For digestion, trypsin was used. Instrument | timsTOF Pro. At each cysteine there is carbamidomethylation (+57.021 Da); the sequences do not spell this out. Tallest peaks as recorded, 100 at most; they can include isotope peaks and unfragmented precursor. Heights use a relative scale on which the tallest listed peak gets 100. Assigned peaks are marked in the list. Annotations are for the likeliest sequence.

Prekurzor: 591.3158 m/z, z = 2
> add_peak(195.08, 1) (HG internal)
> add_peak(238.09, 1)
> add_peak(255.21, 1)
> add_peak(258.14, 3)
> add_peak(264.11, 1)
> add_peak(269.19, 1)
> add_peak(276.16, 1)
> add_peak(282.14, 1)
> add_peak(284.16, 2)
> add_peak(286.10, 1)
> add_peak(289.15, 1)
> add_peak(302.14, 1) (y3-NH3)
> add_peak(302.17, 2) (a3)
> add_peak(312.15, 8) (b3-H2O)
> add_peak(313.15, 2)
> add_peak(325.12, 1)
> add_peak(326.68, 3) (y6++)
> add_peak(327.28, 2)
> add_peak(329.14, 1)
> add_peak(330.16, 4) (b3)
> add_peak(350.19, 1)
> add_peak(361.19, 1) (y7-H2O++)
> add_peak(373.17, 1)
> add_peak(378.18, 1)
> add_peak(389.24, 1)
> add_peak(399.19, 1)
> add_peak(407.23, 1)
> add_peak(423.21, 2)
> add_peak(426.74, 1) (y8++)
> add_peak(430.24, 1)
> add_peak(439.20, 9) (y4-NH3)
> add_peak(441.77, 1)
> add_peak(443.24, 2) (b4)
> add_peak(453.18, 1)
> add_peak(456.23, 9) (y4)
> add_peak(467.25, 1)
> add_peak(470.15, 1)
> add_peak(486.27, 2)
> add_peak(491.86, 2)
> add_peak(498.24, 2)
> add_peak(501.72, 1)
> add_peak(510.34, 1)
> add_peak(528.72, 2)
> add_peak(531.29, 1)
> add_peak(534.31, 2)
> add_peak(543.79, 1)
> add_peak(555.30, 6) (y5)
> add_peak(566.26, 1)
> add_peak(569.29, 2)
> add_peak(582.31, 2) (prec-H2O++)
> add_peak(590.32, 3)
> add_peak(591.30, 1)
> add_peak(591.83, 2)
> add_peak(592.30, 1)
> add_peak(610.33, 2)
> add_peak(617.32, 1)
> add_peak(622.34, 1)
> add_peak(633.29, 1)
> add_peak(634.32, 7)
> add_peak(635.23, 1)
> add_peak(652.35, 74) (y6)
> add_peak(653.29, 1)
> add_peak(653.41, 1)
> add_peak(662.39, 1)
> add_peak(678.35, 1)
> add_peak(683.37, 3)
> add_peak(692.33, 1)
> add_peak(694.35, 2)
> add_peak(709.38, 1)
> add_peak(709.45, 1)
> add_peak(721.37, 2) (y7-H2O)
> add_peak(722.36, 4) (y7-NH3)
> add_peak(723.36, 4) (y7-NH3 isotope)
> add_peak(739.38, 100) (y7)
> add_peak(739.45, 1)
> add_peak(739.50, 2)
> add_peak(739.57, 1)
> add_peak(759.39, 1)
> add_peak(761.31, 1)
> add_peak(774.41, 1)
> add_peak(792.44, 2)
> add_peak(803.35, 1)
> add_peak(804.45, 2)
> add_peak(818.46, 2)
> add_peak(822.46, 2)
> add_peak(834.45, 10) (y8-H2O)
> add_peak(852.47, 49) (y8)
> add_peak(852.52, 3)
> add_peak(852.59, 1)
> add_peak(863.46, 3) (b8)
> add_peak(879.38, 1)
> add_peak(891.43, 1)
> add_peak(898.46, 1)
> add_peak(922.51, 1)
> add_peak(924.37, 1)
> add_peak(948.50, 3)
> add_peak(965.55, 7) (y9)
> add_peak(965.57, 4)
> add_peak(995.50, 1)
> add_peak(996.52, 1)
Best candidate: DTILSPVHGSR
Confidence in the match: 99%
Mods: none | Error: -2.5 ppm | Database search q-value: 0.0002 | Measured neutral mass: 1180.617 Da | Order not shown by the fragments: D1-T2, G9-R11